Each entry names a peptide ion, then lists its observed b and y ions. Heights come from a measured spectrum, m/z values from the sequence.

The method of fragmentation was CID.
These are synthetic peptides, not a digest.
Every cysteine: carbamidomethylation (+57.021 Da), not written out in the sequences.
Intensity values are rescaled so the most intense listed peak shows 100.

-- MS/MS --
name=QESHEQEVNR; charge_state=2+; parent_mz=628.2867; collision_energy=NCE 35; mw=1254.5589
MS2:
[258.108, 10] = b2
[289.162, 1] = y2
[345.140, 1] = b3
[370.154, 7] = b6^2+
[388.230, 7] = y3
[434.675, 2] = b7^2+
[456.220, 100] = y7^2+
[482.199, 6] = b4
[484.209, 8] = b8^2+
[499.736, 37] = y8^2+
[517.273, 5] = y4
[541.231, 3] = b9^2+
[564.257, 15] = y9^2+
[611.242, 65] = b5
[645.331, 2] = y5
[739.301, 3] = b6
[774.374, 4] = y6
[868.343, 5] = b7
[911.433, 6] = y7
[967.412, 1] = b8
[998.465, 6] = y8
[1081.454, 4] = b9
[1127.508, 13] = y9

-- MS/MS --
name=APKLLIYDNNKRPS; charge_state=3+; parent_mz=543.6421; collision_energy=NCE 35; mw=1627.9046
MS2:
[169.097, 3] = b2
[203.103, 5] = y2
[262.184, 1] = b5^2+
[297.192, 5] = b3
[301.174, 2] = y5^2+
[358.196, 22] = y6^2+
[359.204, 9] = y3
[410.276, 14] = b4
[415.709, 6] = y7^2+
[457.771, 2] = b8^2+
[497.241, 20] = y8^2+
[514.792, 10] = b9^2+
[523.360, 12] = b5
[553.783, 18] = y9^2+
[601.342, 7] = y5
[610.325, 42] = y10^2+
[636.444, 10] = b6
[666.867, 100] = y11^2+
[713.912, 5] = b12^2+
[715.385, 7] = y6
[730.915, 64] = y12^2+
[779.441, 10] = y13^2+
[799.508, 3] = b7
[830.411, 5] = y7
[914.535, 6] = b8
[993.475, 4] = y8

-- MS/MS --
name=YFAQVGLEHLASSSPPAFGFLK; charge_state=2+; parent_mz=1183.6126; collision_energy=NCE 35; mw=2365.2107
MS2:
[382.176, 2] = b3
[407.265, 2] = y3
[464.287, 11] = y4
[510.235, 4] = b4
[609.303, 4] = b5
[611.355, 14] = y5
[658.835, 2] = b12^2+
[666.325, 1] = b6
[682.392, 4] = y6
[702.351, 3] = b13^2+
[745.867, 3] = b14^2+
[779.445, 14] = y7
[876.498, 100] = y8
[878.439, 5] = b17^2+
[879.465, 8] = y17^2+
[908.451, 7] = b8
[928.999, 9] = y18^2+
[951.973, 1] = b18^2+
[963.530, 29] = y9
[980.484, 3] = b19^2+
[993.028, 4] = y19^2+
[1028.547, 28] = y20^2+
[1045.510, 32] = b9
[1050.562, 22] = y10
[1054.018, 3] = b20^2+
[1102.081, 10] = y21^2+
[1110.560, 7] = b21^2+
[1137.594, 49] = y11
[1158.594, 53] = b10
[1208.631, 56] = y12
[1229.631, 45] = b11
[1316.663, 18] = b12
[1321.715, 30] = y13
[1403.695, 11] = b13
[1458.774, 50] = y14
[1490.727, 34] = b14
[1587.817, 27] = y15
[1700.901, 7] = y16
[1755.870, 9] = b17
[1757.922, 34] = y17
[1856.990, 6] = y18
[1902.938, 13] = b18
[1959.960, 3] = b19

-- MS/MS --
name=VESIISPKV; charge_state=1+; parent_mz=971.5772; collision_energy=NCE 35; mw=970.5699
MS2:
[316.150, 6] = b3
[343.234, 81] = y3
[429.234, 18] = b4
[430.266, 87] = y4
[542.318, 11] = b5
[543.350, 43] = y5
[629.350, 39] = b6
[656.434, 11] = y6
[726.403, 19] = b7
[743.466, 100] = y7
[854.498, 21] = b8
[872.509, 53] = y8

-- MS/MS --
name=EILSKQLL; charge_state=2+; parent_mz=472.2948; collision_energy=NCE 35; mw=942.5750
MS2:
[243.134, 32] = b2
[245.186, 26] = y2
[350.205, 5] = b6^2+
[351.231, 66] = y6^2+
[356.218, 14] = b3
[373.245, 12] = y3
[406.747, 100] = b7^2+
[407.773, 40] = y7^2+
[443.250, 12] = b4
[501.340, 45] = y4
[571.345, 11] = b5
[588.372, 91] = y5
[699.404, 11] = b6
[701.456, 72] = y6
[812.488, 42] = b7

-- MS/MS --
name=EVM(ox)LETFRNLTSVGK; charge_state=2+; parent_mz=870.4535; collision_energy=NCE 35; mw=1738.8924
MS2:
[390.235, 50] = y4
[491.282, 50] = y5
[718.409, 25] = y7
[719.328, 50] = b6
[756.398, 75] = y13^2+
[797.401, 25] = b14^2+
[805.932, 100] = y14^2+
[1021.579, 25] = y9
[1022.498, 50] = b8
[1122.627, 75] = y10
[1249.625, 50] = b10
[1251.669, 50] = y11
[1350.672, 50] = b11
[1437.704, 50] = b12
[1536.773, 75] = b13
[1593.794, 50] = b14

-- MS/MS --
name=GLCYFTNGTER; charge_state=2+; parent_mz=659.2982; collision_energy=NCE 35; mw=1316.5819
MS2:
[304.162, 5] = y2
[331.143, 21] = b3
[405.209, 9] = y3
[462.231, 23] = y4
[494.207, 11] = b4
[574.245, 100] = y9^2+
[576.274, 25] = y5
[641.275, 59] = b5
[677.321, 52] = y6
[742.323, 15] = b6
[824.390, 54] = y7
[856.366, 7] = b7
[913.387, 3] = b8
[987.453, 56] = y8
[1014.435, 2] = b9
[1143.478, 3] = b10
[1147.484, 6] = y9

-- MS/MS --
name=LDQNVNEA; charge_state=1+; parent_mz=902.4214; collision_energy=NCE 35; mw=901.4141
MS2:
[333.140, 1] = y3
[357.177, 3] = b3
[471.220, 6] = b4
[546.252, 4] = y5
[570.288, 60] = b5
[674.310, 9] = y6
[684.331, 24] = b6
[813.374, 100] = b7

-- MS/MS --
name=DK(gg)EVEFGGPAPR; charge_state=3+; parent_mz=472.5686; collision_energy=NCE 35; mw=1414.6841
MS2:
[175.119, 3] = y1
[220.634, 67] = y4^2+
[244.111, 2] = b3^2+
[249.145, 33] = y5^2+
[272.172, 18] = y2
[277.656, 21] = y6^2+
[293.645, 1] = b4^2+
[343.209, 15] = y3
[351.190, 73] = y7^2+
[358.172, 13] = b2
[415.711, 11] = y8^2+
[431.701, 35] = b6^2+
[440.262, 100] = y4
[460.211, 37] = b7^2+
[465.246, 10] = y9^2+
[487.215, 8] = b3
[488.722, 61] = b8^2+
[497.283, 38] = y5
[529.767, 15] = y10^2+
[537.249, 2] = b9^2+
[554.305, 49] = y6
[572.767, 5] = b10^2+
[586.283, 40] = b4
[621.293, 2] = b11^2+
[650.836, 5] = y11^2+
[701.373, 9] = y7
[715.326, 32] = b5
[830.416, 3] = y8
[862.394, 13] = b6
[919.416, 11] = b7
[976.437, 13] = b8

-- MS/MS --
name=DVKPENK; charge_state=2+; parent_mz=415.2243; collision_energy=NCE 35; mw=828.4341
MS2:
[147.113, 5] = y1
[215.103, 16] = b2
[244.129, 8] = y4^2+
[261.156, 32] = y2
[285.150, 3] = b5^2+
[308.177, 24] = y5^2+
[342.172, 3] = b6^2+
[343.198, 11] = b3
[357.711, 92] = y6^2+
[390.198, 14] = y3
[440.250, 5] = b4
[487.251, 100] = y4
[569.293, 30] = b5
[615.346, 51] = y5

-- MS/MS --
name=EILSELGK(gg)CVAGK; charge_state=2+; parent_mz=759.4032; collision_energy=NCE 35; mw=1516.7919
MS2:
[243.134, 7] = b2
[275.171, 14] = y3
[356.218, 7] = b3
[374.240, 10] = y4
[417.219, 2] = y7^2+
[443.250, 5] = b4
[473.761, 8] = y8^2+
[534.270, 39] = y5
[538.282, 3] = y9^2+
[572.293, 12] = b5
[581.798, 26] = y10^2+
[622.321, 3] = b10^2+
[638.340, 59] = y11^2+
[657.840, 4] = b11^2+
[685.377, 16] = b6
[686.350, 14] = b12^2+
[694.882, 23] = y12^2+
[742.398, 17] = b7
[776.408, 21] = y6
[833.430, 100] = y7
[946.514, 56] = y8
[984.536, 16] = b8
[1075.556, 21] = y9
[1144.567, 25] = b9
[1162.589, 36] = y10
[1243.635, 12] = b10
[1275.673, 10] = y11
[1314.672, 25] = b11
[1371.694, 6] = b12
[1388.757, 8] = y12

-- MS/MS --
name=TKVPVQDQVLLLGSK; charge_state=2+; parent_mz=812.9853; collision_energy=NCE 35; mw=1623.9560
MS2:
[230.150, 3] = b2
[291.166, 2] = y3
[329.218, 21] = b3
[404.250, 3] = y4
[517.334, 4] = y5
[525.340, 2] = b5
[630.419, 4] = y6
[648.880, 24] = y12^2+
[653.398, 2] = b6
[667.906, 1] = b12^2+
[698.414, 29] = y13^2+
[729.487, 2] = y7
[762.461, 2] = y14^2+
[768.425, 5] = b7
[857.545, 6] = y8
[972.572, 6] = y9
[995.552, 2] = b9
[1100.631, 8] = y10
[1108.636, 2] = b10
[1199.699, 2] = y11
[1221.720, 2] = b11
[1296.752, 100] = y12
[1334.804, 4] = b12
[1395.821, 10] = y13

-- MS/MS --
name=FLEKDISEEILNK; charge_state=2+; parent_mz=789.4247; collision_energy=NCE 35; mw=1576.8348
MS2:
[261.160, 48] = b2
[373.208, 9] = y6^2+
[374.240, 37] = y3
[390.202, 18] = b3
[416.724, 4] = y7^2+
[417.224, 3] = b7^2+
[487.324, 40] = y4
[518.297, 9] = b4
[530.780, 6] = y9^2+
[546.266, 12] = b9^2+
[594.827, 9] = y10^2+
[602.808, 7] = b10^2+
[616.366, 45] = y5
[633.324, 46] = b5
[659.348, 78] = y11^2+
[715.891, 9] = y12^2+
[716.372, 40] = b12^2+
[745.409, 31] = y6
[746.408, 97] = b6
[832.441, 76] = y7
[833.440, 100] = b7
[945.525, 51] = y8
[962.483, 18] = b8
[1060.552, 88] = y9
[1091.526, 21] = b9
[1188.647, 27] = y10
[1204.610, 19] = b10
[1317.694, 19] = b11
[1431.737, 4] = b12